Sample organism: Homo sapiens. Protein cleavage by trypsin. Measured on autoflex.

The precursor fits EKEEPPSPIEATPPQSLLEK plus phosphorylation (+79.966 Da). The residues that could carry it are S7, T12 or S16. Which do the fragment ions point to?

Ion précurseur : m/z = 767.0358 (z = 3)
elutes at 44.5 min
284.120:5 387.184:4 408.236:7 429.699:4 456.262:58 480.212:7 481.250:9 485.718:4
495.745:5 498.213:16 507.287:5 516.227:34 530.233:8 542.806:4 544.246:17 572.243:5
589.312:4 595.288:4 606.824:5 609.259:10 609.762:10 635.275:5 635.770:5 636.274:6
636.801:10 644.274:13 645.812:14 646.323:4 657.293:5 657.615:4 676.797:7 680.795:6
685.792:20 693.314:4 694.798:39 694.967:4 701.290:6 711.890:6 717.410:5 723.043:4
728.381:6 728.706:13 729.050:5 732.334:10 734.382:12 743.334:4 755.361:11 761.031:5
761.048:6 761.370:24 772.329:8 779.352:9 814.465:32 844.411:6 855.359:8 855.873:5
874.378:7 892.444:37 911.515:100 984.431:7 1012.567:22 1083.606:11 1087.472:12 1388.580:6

The modification resides on S7; written in full, EKEEPPS(ph)PIEATPPQSLLEK. S7 accounts for b9 2+ at 544.246, b11 2+ at 644.274 and y9 at 1012.567, which T12 cannot do. The ion evidence from y8 2+ at 456.262, b12 2+ at 694.798 and y8 at 911.515 matches a modified S7 and not a modification on S16.

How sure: 0.99
Assigned peaks: y8 = 911.515, y8 2+ = 456.262, b12 2+ = 694.798, y16 2+ = 892.444, b4 = 516.227, y7 = 814.465, p-NH3 3+ = 761.370, y9 = 1012.567, b12-H2O 2+ = 685.792, b9 2+ = 544.246, b4-H2O = 498.213, b12-H3PO4 2+ = 645.812, b11 2+ = 644.274, p-H3PO4 3+ = 734.382, b9 = 1087.472, y10 = 1083.606, b7-H3PO4 = 779.352, y13 2+ = 711.890, b11-NH3 2+ isotope = 636.274, int PPS(ph)PIE = 701.290, b12 = 1388.580, y11 2+ = 606.824, b11-NH3 2+ = 635.770, int PPS(ph)PI = 572.243, p-H2O 3+ = 761.031, b11-H2O 2+ = 635.275, y6 = 717.410, b15 2+ = 855.873, b6-NH3 = 693.314, b11-H3PO4 2+ = 595.288, b3 = 387.184, b13 2+ = 743.334